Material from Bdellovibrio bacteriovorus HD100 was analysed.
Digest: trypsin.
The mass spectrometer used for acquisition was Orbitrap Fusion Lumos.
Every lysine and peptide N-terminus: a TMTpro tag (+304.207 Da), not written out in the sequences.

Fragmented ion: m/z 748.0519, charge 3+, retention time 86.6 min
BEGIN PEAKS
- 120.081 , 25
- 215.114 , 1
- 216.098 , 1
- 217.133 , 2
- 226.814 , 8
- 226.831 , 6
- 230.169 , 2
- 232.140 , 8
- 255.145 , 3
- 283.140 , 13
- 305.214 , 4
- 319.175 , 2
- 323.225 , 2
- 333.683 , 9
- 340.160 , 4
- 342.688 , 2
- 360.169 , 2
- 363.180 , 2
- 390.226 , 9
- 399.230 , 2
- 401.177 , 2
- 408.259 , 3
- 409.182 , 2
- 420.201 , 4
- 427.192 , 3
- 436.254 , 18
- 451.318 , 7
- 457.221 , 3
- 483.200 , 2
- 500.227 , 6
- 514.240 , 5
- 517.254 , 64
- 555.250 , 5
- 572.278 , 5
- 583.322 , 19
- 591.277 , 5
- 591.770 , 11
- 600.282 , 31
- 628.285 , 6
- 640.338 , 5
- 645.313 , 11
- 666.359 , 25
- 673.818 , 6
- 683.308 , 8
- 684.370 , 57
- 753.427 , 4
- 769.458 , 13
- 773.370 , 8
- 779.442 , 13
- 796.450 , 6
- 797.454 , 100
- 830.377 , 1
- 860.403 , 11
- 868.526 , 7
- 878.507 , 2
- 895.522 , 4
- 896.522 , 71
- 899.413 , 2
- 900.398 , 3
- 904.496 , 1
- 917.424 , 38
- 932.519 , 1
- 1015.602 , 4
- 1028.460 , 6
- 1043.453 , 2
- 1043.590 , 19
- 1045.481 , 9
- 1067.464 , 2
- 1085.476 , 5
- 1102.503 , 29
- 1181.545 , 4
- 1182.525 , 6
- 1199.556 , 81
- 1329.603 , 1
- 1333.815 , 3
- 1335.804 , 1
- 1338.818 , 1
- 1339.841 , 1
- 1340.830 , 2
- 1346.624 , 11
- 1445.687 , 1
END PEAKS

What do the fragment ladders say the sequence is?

The precursor sits at m/z 748.0519 with charge 3+, so the neutral mass is 2241.134 Da.

y series, reading in from the C-terminus, initial value water plus a proton (19.018):
y2 232.140: +213.122 = a gap that could be G + R, or N + V
y3 363.180: +131.040 = M
y4 420.201: +57.021 = G
y5 517.254: +97.053 = P
y6 645.313: +128.059 = Q
y7 773.370: +128.057 = Q
y8 860.403: +87.033 = S
y9 917.424: +57.021 = G
y10 1045.481: +128.057 = Q
y11 1102.503: +57.022 = G
y12 1199.556: +97.053 = P
y13 1346.624: +147.068 = F
y14 1445.687: +99.063 = V
Subtracting the last y ion from MH+: 796.45 = a gap (residues unknown)

Here is the b series, read from the N-terminus and starting from a proton (1.007):
b1 436.254: +435.247 = M with the terminal +304.21
b2 583.322: +147.068 = F
b3 684.370: +101.048 = T
b4 797.454: +113.084 = L/I
b5 896.522: +99.068 = V
b6 1043.590: +147.068 = F

The steps fix MFTLVFPGQGSQQPGM<213.122>, where a mass stands for residues that they leave open. I and L are not distinguished.

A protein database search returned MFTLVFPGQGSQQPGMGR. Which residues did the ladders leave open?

GR weighs 213.123, for the gap of 213.122.
Calculated mass 2241.136 Da; observed 2241.134 Da.

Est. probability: 99%
Interpreted peaks:
immonium F 120.081
y2-NH3 215.114
SQ internal 216.098
y2 232.140
PGQ internal 283.140
whole tag 305.214
PGQG internal 340.160
y3 363.180
QGSQ internal 401.177
a1 408.259
y4 420.201
PGQGS internal 427.192
b1 436.254
y5-NH3 500.227
y10-H2O 2+ 514.240
y5 517.254
PGQGSQ internal 555.250
b2 583.322
y12-H2O 2+ 591.277
y12-NH3 2+ 591.770
y12 2+ 600.282
y6-NH3 628.285
y6 645.313
b3-H2O 666.359
y13 2+ 673.818
b3 684.370
a4 769.458
y7 773.370
b4-H2O 779.442
b4 797.454
y8 860.403
a5 868.526
b5-H2O 878.507
b5 896.522
y9-H2O 899.413
y9-NH3 900.398
y9 917.424
a6 1015.602
y10-NH3 1028.460
b6 1043.590
y10 1045.481
y11-NH3 1085.476
y11 1102.503
y12-H2O 1181.545
y12-NH3 1182.525
y12 1199.556
y13-NH3 1329.603
y13 1346.624
y14 1445.687